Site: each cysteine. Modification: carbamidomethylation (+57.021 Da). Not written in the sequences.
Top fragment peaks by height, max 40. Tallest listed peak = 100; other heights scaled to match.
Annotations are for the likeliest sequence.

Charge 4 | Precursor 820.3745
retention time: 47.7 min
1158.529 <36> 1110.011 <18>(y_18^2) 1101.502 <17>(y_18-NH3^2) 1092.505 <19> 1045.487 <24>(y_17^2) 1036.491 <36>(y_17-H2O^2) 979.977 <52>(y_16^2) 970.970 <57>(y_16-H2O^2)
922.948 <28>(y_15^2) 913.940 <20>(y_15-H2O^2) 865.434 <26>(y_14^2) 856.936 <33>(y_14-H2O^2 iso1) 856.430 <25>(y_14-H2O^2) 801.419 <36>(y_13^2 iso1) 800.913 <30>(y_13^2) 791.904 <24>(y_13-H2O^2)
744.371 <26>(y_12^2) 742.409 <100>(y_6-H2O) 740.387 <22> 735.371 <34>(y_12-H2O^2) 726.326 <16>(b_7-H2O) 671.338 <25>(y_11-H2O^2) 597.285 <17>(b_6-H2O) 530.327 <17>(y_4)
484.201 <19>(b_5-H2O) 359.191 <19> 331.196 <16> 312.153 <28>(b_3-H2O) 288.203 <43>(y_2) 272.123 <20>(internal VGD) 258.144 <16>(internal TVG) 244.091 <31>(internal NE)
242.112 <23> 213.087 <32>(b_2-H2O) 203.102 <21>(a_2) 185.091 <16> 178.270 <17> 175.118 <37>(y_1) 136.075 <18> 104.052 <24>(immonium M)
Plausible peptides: {"ETVGDLEAMNEMNDELQENARETELELR": "probable, 90%"}
Mods: none | Molecular formula: C132H216N38O55S2 | Calculated monoisotopic mass: 3277.4715 Da | Cleavages seen: 10 of 27 | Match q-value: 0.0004 | Neutral mass: 3277.469 Da

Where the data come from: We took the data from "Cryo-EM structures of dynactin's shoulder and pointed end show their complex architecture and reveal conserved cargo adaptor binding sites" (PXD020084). Organism: Homo sapiens. Purified dynactin crosslinked with BS3, acetone precipitated, reduced, alkylated, Lys-C/trypsin digested; crosslinks enriched by SCX or peptide SEC fractionation; nanoLC on 50 cm EASY-Spray column, Orbitrap Fusion Lumos data-dependent acquisition. Conditions of this sample: run type: fraction series; material: purified dynactin complex from brain; treatment: BS3 crosslinking; dose: 1.5 mM BS3; time: 2 hours crosslinking at 4 °C; extract: peptide size exclusion crosslink enrichment; fraction: SEC fraction 10. The protease used was trypsin. Acquisition instrument: Orbitrap Fusion Lumos.